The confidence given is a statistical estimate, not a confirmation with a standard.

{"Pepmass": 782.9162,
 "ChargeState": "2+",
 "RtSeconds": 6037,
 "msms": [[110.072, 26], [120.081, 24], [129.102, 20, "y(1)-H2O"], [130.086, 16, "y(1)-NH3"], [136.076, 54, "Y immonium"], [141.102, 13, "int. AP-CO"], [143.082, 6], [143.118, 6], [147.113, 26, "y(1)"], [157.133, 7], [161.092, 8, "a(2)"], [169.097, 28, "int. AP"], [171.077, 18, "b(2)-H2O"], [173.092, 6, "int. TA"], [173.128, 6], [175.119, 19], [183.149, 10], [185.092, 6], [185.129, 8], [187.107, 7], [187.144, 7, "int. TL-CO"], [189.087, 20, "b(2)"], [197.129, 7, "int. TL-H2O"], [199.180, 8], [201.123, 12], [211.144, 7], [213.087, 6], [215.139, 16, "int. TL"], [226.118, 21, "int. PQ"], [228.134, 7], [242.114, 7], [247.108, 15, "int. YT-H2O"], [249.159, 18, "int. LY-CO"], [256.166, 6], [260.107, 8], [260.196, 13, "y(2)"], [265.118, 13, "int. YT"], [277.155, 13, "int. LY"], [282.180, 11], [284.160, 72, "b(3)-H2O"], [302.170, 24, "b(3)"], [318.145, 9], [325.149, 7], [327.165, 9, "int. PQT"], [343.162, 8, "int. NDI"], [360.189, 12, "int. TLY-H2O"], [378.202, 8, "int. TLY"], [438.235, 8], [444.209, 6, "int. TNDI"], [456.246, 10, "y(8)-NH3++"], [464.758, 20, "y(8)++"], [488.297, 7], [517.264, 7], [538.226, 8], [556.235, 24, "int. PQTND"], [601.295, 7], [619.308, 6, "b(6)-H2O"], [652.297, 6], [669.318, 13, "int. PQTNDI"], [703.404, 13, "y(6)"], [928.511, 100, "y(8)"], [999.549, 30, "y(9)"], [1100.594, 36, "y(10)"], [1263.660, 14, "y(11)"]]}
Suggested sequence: STLYTAPQTNDILK, probability 99%
Elemental formula: C69H113N17O24
Calculated monoisotopic mass: 1563.8144 Da
Precursor error: +2.2 ppm
Intensity explained: 74%
Backbone bonds with an ion: 8 of 13
Protein's organism: Caenorhabditis elegans
Observed mass: 1563.818 Da

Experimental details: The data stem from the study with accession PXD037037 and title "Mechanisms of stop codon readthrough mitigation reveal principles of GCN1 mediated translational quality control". Species listed for the study: Caenorhabditis elegans and Homo sapiens. Digest: trypsin. Note that the data were acquired on Q Exactive HF with HCD fragmentation.